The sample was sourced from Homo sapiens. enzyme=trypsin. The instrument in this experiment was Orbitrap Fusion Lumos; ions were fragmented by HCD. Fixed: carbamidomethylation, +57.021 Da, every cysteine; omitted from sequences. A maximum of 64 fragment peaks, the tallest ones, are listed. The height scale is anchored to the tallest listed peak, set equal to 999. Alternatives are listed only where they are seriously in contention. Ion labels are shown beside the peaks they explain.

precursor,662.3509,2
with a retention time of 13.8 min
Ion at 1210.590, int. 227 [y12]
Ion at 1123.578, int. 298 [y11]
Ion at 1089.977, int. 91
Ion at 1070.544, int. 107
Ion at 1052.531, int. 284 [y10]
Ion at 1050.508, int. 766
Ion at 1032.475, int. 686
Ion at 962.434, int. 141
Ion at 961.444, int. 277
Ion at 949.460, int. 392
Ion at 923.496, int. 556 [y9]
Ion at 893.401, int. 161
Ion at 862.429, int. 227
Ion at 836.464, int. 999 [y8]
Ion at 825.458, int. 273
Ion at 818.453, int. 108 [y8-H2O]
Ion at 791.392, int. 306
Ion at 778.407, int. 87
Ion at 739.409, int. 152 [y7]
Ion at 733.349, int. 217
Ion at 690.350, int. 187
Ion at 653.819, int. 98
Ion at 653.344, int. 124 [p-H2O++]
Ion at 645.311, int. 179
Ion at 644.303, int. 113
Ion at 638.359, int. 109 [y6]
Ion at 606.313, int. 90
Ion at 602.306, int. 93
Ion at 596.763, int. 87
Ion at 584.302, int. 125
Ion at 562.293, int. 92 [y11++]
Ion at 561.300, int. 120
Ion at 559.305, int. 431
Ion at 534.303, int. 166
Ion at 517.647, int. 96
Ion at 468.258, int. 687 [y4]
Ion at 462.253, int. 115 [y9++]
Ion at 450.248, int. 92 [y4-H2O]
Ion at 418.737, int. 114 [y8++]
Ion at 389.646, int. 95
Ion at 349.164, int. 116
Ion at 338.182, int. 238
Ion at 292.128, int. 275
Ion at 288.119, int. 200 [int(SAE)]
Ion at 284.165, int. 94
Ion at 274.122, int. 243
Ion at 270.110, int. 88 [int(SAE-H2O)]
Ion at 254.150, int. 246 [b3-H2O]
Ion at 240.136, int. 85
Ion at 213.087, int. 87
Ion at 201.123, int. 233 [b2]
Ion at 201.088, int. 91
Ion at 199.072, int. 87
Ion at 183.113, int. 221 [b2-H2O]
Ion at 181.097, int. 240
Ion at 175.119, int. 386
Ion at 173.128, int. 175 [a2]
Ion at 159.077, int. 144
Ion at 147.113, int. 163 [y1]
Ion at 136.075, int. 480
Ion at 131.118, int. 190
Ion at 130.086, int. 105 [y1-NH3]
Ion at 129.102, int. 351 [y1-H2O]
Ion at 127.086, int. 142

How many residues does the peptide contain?
Number of residues: 13.

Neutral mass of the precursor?
That works out to 1322.687 Da: (m/z − 1.00728) × 2.

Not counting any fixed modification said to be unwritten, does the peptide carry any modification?
No, there is none to report.

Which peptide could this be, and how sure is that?
ISAESPTGLPSHK (confidence 0.99)

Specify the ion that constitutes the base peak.
Ion y8 is the peak at m/z 836.464: the last 8 residues (PTGLPSHK), charge 1+.

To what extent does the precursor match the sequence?
Calculation gives m/z 662.3488, hence an error of +3.2 ppm.